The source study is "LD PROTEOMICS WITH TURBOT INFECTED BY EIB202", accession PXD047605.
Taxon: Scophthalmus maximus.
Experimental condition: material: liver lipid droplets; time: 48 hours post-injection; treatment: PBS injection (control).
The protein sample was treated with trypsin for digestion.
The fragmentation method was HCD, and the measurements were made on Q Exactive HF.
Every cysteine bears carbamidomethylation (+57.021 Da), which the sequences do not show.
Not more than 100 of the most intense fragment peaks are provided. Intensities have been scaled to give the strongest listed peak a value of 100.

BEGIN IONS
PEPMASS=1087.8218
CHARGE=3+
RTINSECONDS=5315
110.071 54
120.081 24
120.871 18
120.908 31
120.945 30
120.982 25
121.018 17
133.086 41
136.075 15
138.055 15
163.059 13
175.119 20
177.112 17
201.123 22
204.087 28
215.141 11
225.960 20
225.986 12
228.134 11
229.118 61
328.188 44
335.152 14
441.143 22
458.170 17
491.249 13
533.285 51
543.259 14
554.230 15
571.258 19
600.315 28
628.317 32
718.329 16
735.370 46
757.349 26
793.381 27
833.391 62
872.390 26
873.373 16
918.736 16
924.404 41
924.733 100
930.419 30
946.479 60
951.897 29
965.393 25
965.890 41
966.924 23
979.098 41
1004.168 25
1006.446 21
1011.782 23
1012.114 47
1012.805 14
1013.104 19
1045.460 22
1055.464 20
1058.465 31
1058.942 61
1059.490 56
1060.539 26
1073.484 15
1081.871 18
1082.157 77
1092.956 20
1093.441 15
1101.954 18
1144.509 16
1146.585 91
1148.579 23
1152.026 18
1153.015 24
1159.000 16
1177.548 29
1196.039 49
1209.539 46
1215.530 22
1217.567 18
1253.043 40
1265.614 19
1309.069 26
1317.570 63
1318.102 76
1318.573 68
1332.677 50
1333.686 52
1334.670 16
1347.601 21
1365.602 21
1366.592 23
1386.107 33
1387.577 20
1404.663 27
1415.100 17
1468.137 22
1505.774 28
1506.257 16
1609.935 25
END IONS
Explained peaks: Imm-H (110.071), Imm-Y (136.075), y1 (175.119), a2 (201.123), b2 (229.118), b3 (328.188), y2 (335.152), b4 (491.249), y4 (533.285), a5 (600.315), b5 (628.317), y12^2+ (735.370), b6 (757.349), y7 (833.391), b7 (872.390), y15^2+ (930.419), y8 (946.479), b16^2+ (965.393), b16^2+ M+1 (965.890), y25^3+ (1011.782), y25^3+ M+1 (1012.114), parent-NH3^3+ (1082.157), b18-H2O^2+ (1092.956), b18^2+ (1101.954), y10 (1146.585), y19^2+ (1152.026), y21^2+ (1253.043), y22-NH3^2+ (1309.069), y22^2+ (1317.570), y11 (1332.677), y11 M+1 (1333.686), y23^2+ (1386.107)
Candidate: VEVYHEDSWGTVCDDHWSIINADVVCR (99%)
Error: +4.4 ppm | Intensity explained: 42% | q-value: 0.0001 | Residues the ladder does not order: V1-E2, W9-V12, C13-D15, N21-D23